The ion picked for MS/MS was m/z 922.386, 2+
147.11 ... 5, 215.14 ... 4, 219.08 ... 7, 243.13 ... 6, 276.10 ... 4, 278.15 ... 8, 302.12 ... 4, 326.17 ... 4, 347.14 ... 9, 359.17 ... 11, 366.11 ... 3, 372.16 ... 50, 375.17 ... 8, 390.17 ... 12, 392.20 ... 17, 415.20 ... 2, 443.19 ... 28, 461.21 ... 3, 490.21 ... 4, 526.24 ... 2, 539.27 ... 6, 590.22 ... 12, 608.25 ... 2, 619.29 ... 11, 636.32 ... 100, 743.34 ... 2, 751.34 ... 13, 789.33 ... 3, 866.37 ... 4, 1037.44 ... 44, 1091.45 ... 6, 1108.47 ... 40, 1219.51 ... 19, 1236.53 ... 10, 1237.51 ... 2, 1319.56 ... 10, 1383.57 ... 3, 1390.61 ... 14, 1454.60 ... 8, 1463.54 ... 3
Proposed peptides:
#1 ELM(+15.99)AM(+15.99)QAGNDDPFNMK (prob. 0.99)
Modifications: oxidation on M3 and oxidation on M5 | Molecular formula: C75H118N20O28S3 | Share of listed intensity explained: 95% | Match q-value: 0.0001
What each peak is:
147.11  y1
215.14  a2
219.08  M(+15.99)A internal
243.13  b2
276.10  M(+15.99)Q internal
278.15  y2
326.17  b3-CH4SO
347.14  AM(+15.99)Q internal
359.17  PFN internal
366.11  M(+15.99)AM(+15.99) internal
372.16  b3-H2O
375.17  y3-NH3
390.17  b3
392.20  y3
443.19  b4-H2O
461.21  b4
490.21  PFNM internal
539.27  y4
590.22  b5-H2O
608.25  b5
619.29  y5-NH3
636.32  y5
743.34  b7-CH4SO
751.34  y6
789.33  b7-H2O
866.37  y7
1037.44  y9
1091.45  y10-NH3
1108.47  y10
1219.51  y11-NH3
1236.53  y11
1383.57  y12
1390.61  y13-CH4SO
1454.60  y13

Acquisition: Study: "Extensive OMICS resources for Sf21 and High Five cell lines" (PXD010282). Species in the dataset: Spodoptera frugiperda and Trichoplusia ni. Conditions of this sample: strain: High Five; material: cells; extract: tryptic peptides, high pH reversed-phase prefractionated; method: MaxQuant Andromeda peak list, HCD FTMS. Proteins were proteolysed with trypsin. These are deconvoluted peaks, so an ion of higher charge, the precursor included, can appear at its 1+ m/z.